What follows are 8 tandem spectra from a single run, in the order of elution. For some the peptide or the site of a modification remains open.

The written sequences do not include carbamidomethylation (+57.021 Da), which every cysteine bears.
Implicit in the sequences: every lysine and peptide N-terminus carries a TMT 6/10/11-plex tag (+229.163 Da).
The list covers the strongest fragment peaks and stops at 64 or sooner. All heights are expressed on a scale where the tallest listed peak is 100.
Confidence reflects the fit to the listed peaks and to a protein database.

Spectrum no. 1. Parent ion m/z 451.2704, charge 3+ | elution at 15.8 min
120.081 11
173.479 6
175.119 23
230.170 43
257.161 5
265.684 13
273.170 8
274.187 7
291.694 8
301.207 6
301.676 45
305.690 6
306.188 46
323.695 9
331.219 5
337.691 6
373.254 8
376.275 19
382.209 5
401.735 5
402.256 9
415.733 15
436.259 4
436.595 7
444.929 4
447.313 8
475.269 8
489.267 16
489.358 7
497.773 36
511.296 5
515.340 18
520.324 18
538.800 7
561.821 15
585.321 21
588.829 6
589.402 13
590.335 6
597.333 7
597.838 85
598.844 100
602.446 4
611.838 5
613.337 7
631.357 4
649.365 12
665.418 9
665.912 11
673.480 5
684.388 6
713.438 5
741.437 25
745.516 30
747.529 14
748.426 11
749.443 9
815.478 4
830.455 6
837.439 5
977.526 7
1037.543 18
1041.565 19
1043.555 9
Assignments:
175.119	y1 +R
274.187	y2 +V
373.254	y3 +V
520.324	y4 +F
649.365	y5 +E
748.426	y6 +V
301.676	b3²⁺ +RTD
830.455	b5 +VE
415.733	b5²⁺
977.526	b6 +F
489.267	b6²⁺
538.800	b7²⁺ +V
257.161	y2-NH3
631.357	y5-H2O
585.321	b3-NH3
684.388	b4-NH3
120.081	imm F
230.170	whole tag
Proposed peptide: RTDVEFVVR via the M+2 peak
Confidence: strong, 90%
Modified residues: only the fixed ones
Monoisotopic mass: 1348.7666 Da
Bond coverage: 6 of 8
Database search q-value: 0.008
Taxon: Chlamydomonas reinhardtii
Observed mass: 1350.789 Da (M+2 peak)

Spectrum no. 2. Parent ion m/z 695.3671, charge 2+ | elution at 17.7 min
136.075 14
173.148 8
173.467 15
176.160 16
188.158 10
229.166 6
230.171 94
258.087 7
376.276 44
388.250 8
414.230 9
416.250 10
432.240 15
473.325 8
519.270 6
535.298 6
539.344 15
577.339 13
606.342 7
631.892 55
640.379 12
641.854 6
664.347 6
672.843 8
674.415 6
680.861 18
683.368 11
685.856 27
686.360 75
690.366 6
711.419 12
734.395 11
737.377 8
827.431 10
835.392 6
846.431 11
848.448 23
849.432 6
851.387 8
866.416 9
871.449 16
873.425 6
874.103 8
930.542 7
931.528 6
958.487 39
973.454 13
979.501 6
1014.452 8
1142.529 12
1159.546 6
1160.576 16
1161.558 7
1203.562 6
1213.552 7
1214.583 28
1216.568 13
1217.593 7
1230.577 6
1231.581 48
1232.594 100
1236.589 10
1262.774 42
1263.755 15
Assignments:
376.276	y1 +K
539.344	y2 +Y
640.379	y3 +T
711.419	y4 +A
871.449	y5 +C
958.487	y6 +S
432.240	b1 +W[Oxidation]
519.270	b2 +S
851.387	b5 +CAT
1014.452	b6 +Y
686.360	p-H2O²⁺
136.075	imm Y
230.171	whole tag
Proposed peptide: W[Oxidation]SCATYK
Confidence: strong, 90%
Modified residues: oxidation on W1
Monoisotopic mass: 1388.7164 Da
Bond coverage: 6 of 6
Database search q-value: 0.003
Observed mass: 1388.720 Da

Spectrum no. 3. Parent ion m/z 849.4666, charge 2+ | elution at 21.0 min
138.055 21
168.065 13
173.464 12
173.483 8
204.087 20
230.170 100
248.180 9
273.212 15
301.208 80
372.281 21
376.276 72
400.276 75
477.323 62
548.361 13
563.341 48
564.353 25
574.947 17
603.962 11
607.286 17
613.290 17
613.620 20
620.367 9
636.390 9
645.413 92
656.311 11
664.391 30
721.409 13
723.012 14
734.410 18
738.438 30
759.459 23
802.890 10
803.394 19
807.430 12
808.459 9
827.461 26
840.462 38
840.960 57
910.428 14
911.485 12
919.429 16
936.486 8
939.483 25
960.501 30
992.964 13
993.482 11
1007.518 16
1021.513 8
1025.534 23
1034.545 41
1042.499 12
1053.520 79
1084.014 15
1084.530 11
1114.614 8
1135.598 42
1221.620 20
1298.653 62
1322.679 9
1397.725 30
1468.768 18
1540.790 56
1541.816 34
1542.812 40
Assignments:
376.276	y1 +K
477.323	y2 +T
548.361	y3 +A
645.413	y4 +P
759.459	y5 +N
1034.545	y7 +GW[Dioxidation]
1135.598	y8 +T
1298.653	y9 +Y
1397.725	y10 +V
301.208	b1 +A
400.276	b2 +V
563.341	b3 +Y
664.391	b4 +T
721.409	b5 +G
939.483	b6 +W[Dioxidation]
1053.520	b7 +N
1221.620	b9 +PA
960.501	y6-NH3
273.212	a1
372.281	a2
636.390	a4
911.485	a6
1025.534	a7
840.462	p-H2O²⁺
840.960	p-NH3²⁺
230.170	whole tag
Proposed peptide: AVYTGW[Dioxidation]NPATK
Confidence: strong, 90%
Modified residues: dioxidation on W6
Monoisotopic mass: 1696.9190 Da
Bond coverage: 10 of 10
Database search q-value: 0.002
Taxon: Chlamydomonas reinhardtii
Observed mass: 1696.919 Da

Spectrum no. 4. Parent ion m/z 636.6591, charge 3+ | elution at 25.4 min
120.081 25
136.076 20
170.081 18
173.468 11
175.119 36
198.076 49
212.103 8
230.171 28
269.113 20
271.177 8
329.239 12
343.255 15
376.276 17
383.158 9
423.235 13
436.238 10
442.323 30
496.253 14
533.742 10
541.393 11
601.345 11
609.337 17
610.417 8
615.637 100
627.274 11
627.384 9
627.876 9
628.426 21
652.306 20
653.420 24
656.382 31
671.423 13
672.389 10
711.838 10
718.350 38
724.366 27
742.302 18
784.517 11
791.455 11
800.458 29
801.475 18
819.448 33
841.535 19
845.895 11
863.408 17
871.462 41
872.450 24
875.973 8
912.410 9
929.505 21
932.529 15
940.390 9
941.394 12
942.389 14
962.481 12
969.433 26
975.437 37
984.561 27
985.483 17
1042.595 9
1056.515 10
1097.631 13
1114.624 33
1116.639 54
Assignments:
175.119	y1 +R
718.350	y6
975.437	y8 +PC
343.255	b1 +L
656.382	b4 +SPE
819.448	b5 +Y
932.529	b6 +L
791.455	a5
136.076	imm Y
230.171	whole tag
Proposed peptide: LSPEYLPCPGPEYR via the M+1 peak
Confidence: moderate, 80%
Observed mass: 1906.955 Da (M+1 peak)

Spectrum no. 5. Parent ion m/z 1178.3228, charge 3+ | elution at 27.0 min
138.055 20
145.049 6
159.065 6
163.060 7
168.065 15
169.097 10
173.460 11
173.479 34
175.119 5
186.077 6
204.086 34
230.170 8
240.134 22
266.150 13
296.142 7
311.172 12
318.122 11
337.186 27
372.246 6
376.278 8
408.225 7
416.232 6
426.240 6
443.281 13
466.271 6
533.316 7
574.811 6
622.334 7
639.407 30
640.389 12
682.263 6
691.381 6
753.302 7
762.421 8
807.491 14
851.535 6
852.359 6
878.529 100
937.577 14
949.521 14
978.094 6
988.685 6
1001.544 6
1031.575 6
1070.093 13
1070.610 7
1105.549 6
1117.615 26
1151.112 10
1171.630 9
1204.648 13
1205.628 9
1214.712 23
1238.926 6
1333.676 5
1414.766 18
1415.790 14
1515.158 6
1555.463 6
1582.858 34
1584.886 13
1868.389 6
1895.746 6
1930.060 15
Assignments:
175.119	y1 +R
949.521	y11
1117.615	y13 +PA
1204.648	y14 +S
1414.766	y16 +PI
1582.858	y18 +PA
372.246	b2 +AA
443.281	b3 +A
639.407	b5 +PV
807.491	b7 +PA
878.529	b8 +A
1214.712	b12
622.334	y7-NH3
1151.112	y27-NH3²⁺
240.134	internal AAP
266.150	internal APP
311.172	internal AAPA
337.186	internal PAAP
408.225	internal PAAAP
230.170	whole tag
Proposed peptide: AAAPVPAAPPAAPVSAAPAAAPAPISPAPAAAPPAAGAR via the M+1 peak
Confidence: strong, 90%
Modified residues: only the fixed ones
Monoisotopic mass: 3530.9565 Da
Bond coverage: 12 of 38
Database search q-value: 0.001
Taxon: Chlamydomonas reinhardtii
Observed mass: 3531.947 Da (M+1 peak)

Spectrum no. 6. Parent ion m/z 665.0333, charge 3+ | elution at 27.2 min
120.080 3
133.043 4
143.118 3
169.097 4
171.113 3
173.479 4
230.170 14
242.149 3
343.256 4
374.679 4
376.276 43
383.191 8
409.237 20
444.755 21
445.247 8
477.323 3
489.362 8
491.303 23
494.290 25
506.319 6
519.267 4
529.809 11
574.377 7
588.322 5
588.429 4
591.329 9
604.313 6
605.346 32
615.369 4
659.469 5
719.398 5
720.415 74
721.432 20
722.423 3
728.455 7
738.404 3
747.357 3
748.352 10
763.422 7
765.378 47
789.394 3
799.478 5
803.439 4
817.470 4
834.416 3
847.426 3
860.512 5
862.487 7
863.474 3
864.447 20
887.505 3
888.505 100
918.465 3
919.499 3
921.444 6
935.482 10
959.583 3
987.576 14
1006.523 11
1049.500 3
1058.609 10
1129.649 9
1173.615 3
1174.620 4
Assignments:
376.276	y1 +K
491.303	y2 +N[Deamidated]
605.346	y3 +N
765.378	y4 +C
383.191	y4²⁺
864.447	y5 +V
935.482	y6 +A
1006.523	y7 +A
343.256	b1 +L
506.319	b2 +Y
720.415	b4 +VD
817.470	b5 +P
888.505	b6 +A
987.576	b7 +V
1058.609	b8 +A
1129.649	b9 +A
588.322	y3-NH3
748.352	y4-NH3
374.679	y4-NH3²⁺
847.426	y5-NH3
918.465	y6-NH3
860.512	a6
959.583	a7
143.118	internal AV-CO
169.097	internal PA
171.113	internal AV
242.149	internal AVA
133.043	imm C(cam)
230.170	whole tag
Proposed peptide: LYVDPAVAAVCNN[Deamidated]K
Confidence: very strong, 99%
Modified residues: deamidation on N13
Monoisotopic mass: 1992.0756 Da
Bond coverage: 12 of 13
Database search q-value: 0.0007
Taxon: Chlamydomonas reinhardtii
Observed mass: 1992.078 Da

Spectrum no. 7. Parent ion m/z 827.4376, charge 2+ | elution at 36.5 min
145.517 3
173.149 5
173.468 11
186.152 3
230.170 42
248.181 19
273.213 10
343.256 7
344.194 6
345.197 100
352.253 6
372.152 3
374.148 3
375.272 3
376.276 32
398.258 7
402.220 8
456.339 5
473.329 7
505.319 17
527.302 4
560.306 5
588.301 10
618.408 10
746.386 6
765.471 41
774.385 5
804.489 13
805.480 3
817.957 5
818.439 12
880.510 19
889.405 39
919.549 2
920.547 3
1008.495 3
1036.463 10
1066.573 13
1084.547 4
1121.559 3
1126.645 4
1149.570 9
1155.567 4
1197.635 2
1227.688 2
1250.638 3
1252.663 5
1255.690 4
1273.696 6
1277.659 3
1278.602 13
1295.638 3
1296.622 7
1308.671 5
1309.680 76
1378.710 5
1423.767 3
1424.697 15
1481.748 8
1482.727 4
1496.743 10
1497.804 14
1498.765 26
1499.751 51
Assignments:
376.276	y1 +K
505.319	y2 +E
618.408	y3 +L
765.471	y4 +F
880.510	y5 +D
1066.573	y6 +W
1252.663	y7 +W
1309.680	y8 +G
345.197	b1 +N[Deamidated]
402.220	b2 +G
588.301	b3 +W
774.385	b4 +W
889.405	b5 +D
1036.463	b6 +F
1149.570	b7 +L
1278.602	b8 +E
560.306	a3
746.386	a4
1121.559	a7
818.439	p-H2O²⁺
230.170	whole tag
Proposed peptide: N[Deamidated]GWWDFLEK
Confidence: very strong, 99%
Modified residues: deamidation on N1
Monoisotopic mass: 1652.8604 Da
Bond coverage: 8 of 8
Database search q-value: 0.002
Taxon: Chlamydomonas reinhardtii
Observed mass: 1652.861 Da

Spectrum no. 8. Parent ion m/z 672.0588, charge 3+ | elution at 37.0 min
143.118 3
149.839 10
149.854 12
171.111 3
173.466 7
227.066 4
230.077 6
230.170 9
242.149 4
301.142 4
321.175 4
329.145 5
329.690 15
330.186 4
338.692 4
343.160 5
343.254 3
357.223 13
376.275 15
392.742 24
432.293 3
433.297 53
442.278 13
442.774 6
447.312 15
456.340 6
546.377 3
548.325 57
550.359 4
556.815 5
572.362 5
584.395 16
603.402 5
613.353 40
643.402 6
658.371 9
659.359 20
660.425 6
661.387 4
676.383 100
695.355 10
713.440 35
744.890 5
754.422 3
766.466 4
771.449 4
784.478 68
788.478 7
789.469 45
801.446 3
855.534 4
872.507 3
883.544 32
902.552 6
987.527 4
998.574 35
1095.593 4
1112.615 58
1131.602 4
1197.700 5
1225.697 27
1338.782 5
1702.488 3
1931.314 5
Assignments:
376.275	y1 +K
433.297	y2 +G
548.325	y3 +N[Deamidated]
676.383	y4 +Q
338.692	y4²⁺
789.469	y5 +I
902.552	y6 +L
343.254	b1 +L
456.340	b2 +L
584.395	b3 +Q
713.440	b4 +E
784.478	b5 +A
883.544	b6 +V
998.574	b7 +D
1112.615	b8 +N
1225.697	b9 +L
1338.782	b10 +I
658.371	y4-H2O
659.359	y4-NH3
766.466	b5-H2O
1095.593	b8-NH3
1197.700	a9
143.118	internal AV-CO
171.111	internal AV
230.077	internal DN
242.149	internal LQ
329.145	internal QEA
343.160	internal DNL
230.170	whole tag
Proposed peptide: LLQEAVDNLIQN[Deamidated]GK
Confidence: very strong, 99%
Modified residues: deamidation on N12
Monoisotopic mass: 2013.1512 Da
Bond coverage: 13 of 13
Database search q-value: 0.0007
Observed mass: 2013.155 Da

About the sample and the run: organism=Chlamydomonas reinhardtii. Sample conditions: material: extracellular vesicles from culture medium. Enzyme used for proteolysis: trypsin. The mass spectrometer used was Orbitrap Fusion, with HCD as the fragmentation method.